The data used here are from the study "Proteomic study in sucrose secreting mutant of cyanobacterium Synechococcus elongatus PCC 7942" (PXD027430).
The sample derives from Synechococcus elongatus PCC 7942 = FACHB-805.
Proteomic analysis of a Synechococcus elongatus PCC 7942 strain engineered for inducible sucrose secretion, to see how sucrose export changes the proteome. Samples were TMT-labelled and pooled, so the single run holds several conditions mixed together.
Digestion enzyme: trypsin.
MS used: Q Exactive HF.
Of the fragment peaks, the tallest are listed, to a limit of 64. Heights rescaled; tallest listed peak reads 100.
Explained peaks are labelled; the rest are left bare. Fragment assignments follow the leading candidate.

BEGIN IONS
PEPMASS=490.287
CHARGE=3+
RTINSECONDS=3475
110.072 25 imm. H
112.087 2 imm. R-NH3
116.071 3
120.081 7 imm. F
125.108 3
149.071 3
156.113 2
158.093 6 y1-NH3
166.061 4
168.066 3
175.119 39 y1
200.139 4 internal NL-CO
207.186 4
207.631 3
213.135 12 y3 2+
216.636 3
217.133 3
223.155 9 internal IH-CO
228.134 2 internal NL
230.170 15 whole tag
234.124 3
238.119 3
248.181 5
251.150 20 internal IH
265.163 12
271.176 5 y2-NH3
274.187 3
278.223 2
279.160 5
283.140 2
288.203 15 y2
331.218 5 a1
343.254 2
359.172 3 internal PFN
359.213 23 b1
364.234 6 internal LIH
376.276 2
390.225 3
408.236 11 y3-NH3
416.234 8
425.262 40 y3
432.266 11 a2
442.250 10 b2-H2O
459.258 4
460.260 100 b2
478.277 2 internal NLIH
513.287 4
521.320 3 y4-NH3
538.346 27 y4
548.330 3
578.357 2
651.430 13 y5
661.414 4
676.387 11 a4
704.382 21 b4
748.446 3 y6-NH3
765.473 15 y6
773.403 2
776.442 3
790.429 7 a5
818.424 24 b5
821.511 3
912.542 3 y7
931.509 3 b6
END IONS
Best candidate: (+229.16)-ETPFNLIHLR
Reliability: confident, 99%
Close rivals: nothing close
Chemical formula: C65[13C]4H110N17[15N]O17; Theoretical neutral mass: 1467.8401 Da; Bond coverage: 9 of 9; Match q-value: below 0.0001; Protein's organism: Synechococcus elongatus; Precursor neutral mass: 1467.839 Da; Residues whose order the peaks leave open: none